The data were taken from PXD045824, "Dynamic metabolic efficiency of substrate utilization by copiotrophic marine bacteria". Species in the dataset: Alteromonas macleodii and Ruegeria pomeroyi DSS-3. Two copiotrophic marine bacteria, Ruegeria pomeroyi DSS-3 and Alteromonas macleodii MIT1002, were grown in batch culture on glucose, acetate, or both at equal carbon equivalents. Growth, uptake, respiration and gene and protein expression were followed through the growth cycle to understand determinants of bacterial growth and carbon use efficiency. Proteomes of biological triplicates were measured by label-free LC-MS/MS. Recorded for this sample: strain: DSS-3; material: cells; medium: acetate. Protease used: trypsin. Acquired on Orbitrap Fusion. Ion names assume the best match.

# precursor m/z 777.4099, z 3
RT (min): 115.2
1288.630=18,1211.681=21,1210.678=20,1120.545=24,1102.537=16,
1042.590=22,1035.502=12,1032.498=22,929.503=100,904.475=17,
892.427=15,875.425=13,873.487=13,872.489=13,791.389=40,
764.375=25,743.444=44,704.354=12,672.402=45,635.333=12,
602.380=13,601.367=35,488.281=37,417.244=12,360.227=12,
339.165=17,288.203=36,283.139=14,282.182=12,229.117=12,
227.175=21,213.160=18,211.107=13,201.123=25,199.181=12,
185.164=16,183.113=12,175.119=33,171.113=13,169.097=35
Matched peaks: y1 (175.119) | y2 (288.203) | y3 (417.244) | y4 (488.281) | y5 (601.367) | y6 (672.402) | y7 (743.444) | y8 (872.489) | y9 (929.503) | y10 (1042.590) | y12 (1210.678) | b2 (229.117) | b8 (892.427) | b10 (1120.545) | b12 (1288.630) | b2-H2O (211.107) | b3-H2O (339.165) | b10-H2O (1102.537) | a2 (201.123) | int. PA (169.097) | int. LG (171.113) | int. PAL (282.182) | int. QPG (283.139) | int. PGHLMV (635.333) | y8 isotope (873.487) | y12 isotope (1211.681)
Interpretation: EVQPGHLMVEPALGEAAIAELR (confident, 99%)
Molecular formula: C102H168N28O32S; Calculated mass: 2329.2100 Da; Precursor error: -0.9 ppm; Share of listed intensity explained: 73%; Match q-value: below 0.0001; Source protein: Gamma-glutamyltranspeptidase, putative (SPO0866, Q5LV36); Neutral mass: 2329.208 Da
Probable second peptide in the scan: LVFLANPANPTGTMISEAEVTR [z=3] - b2 (213.160) | b3 (360.227) | y6 (704.354) | y7 (791.389) | y8 (904.475)